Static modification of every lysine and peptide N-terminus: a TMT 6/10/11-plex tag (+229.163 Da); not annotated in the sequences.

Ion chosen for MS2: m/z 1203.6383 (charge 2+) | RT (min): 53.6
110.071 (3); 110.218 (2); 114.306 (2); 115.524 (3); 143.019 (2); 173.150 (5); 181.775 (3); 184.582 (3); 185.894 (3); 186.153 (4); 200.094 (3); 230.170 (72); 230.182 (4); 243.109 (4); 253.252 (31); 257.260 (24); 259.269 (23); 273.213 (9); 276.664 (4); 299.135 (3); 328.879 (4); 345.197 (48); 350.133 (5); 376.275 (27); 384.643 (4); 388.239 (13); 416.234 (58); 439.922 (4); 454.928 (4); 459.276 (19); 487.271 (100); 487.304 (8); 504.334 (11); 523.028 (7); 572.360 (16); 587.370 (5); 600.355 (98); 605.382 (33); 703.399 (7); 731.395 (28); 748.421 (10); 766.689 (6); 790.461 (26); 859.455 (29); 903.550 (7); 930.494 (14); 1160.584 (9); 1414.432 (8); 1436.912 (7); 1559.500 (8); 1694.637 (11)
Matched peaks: 230.170 = whole tag, 243.109 = internal-NQ, 345.197 = b1, 376.275 = y1, 388.239 = a2, 416.234 = b2, 459.276 = a3, 487.271 = b3, 487.304 = y2-NH3, 504.334 = y2, 572.360 = a4, 587.370 = y3-H2O, 600.355 = b4, 605.382 = y3, 703.399 = a5, 731.395 = b5, 790.461 = y5, 859.455 = b6, 903.550 = y6, 930.494 = b7, 1160.584 = b9
Possible peptides:
- DAALMQATENQTLGQTQK	secure
Modified residues: only the fixed ones; Formula: C95[13C]8H174N26[15N]2O35S; Monoisotopic mass: 2405.2626 Da; Backbone bonds with an ion: 13 of 17; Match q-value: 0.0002; Organism: Pisum sativum

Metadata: The sample was obtained from Lathyrus oleraceus subsp. oleraceus. Conditions of this sample: material: seed protein isolate. Proteins were proteolysed with trypsin. MS used: Q Exactive.